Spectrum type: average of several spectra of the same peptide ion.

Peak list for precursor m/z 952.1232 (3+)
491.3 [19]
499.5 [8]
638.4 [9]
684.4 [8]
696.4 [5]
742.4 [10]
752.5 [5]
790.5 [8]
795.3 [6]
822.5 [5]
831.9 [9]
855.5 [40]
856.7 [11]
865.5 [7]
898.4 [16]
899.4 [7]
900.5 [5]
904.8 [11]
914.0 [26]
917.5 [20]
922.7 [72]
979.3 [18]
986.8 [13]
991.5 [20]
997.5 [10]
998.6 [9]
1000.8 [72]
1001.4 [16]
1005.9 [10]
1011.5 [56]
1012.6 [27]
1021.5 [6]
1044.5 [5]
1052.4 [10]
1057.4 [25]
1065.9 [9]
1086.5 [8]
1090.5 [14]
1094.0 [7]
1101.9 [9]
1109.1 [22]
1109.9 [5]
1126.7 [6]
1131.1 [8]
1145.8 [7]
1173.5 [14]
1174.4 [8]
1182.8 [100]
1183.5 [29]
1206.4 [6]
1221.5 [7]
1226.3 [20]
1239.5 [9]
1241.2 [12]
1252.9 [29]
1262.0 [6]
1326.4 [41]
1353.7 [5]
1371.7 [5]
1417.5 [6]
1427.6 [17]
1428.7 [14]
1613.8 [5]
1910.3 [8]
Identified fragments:
491.3,y5
638.4,y6 +F
898.4,y8 +M[Oxidation]L
997.5,y9 +V
499.5,y9^2+
922.7,y17^2+
1000.8,y19^2+ +GV
1057.4,y20^2+ +I
742.4,b7
855.5,b8 +I
1011.5,b10 +GV
1239.5,b12 +DL
1613.8,b16
1052.4,b20^2+
1109.1,b21^2+ +L
1182.8,b22^2+ +F
1226.3,b23^2+ +S
1326.4,b25^2+ +AE
1353.7,y12-17
991.5,y19-18^2+
1221.5,b12-18
1173.5,b22-18^2+
979.3,b19^2+ or y9-18
1427.6,y13 or b14
899.4,y8 M+1
1012.6,b10 M+1
Proposed peptide: LVDGDELIGVDLTSGEDEVM[Oxidation]LFSAEGK
Conf.: 90%
PTMs: oxidation on M20 | Formula: C122H196N28O48S | Backbone bonds with an ion: 12 of 26

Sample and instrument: Taxon: Escherichia coli. Ions fragmented via CID. Fragment tolerance: 0.5 m/z.